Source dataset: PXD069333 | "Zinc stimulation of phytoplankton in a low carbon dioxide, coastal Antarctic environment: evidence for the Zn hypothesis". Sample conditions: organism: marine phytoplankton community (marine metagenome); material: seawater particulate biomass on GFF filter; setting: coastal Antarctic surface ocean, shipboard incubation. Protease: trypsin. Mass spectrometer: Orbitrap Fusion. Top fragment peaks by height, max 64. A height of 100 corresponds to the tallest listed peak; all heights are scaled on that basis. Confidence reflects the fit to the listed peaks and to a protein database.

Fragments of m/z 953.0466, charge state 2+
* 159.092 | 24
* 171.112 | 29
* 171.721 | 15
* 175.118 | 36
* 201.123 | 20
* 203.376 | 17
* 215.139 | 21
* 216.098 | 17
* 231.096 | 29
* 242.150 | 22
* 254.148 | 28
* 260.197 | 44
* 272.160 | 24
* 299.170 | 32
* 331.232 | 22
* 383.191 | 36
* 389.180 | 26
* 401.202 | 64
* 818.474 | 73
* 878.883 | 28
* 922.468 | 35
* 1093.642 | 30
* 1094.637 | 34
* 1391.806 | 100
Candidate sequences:
#1 AVTELGLQFKPYQVALK, 0.99
Chemical formula: C90H145N21O24 | Mass error: +0.8 ppm | Bonds covered: 8 of 16 | Neutral mass: 1904.079 Da | Residues the ladder does not order: A1-V2, G6-Q8, F9-K10, P11-V14, L16-K17
Annotation:
* 159.092 | 24 unknown
* 171.112 | 29 b2
* 171.721 | 15 unknown
* 175.118 | 36 unknown
* 201.123 | 20 int. VT
* 203.376 | 17 unknown
* 215.139 | 21 unknown
* 216.098 | 17 unknown
* 231.096 | 29 int. TE
* 242.150 | 22 int. LQ
* 254.148 | 28 b3-18
* 260.197 | 44 y2
* 272.160 | 24 b3
* 299.170 | 32 int. GLQ
* 331.232 | 22 y3
* 383.191 | 36 b4-18
* 389.180 | 26 int. PYQ
* 401.202 | 64 b4
* 818.474 | 73 y7
* 878.883 | 28 unknown
* 922.468 | 35 unknown
* 1093.642 | 30 y9
* 1094.637 | 34 y9 13C
* 1391.806 | 100 y12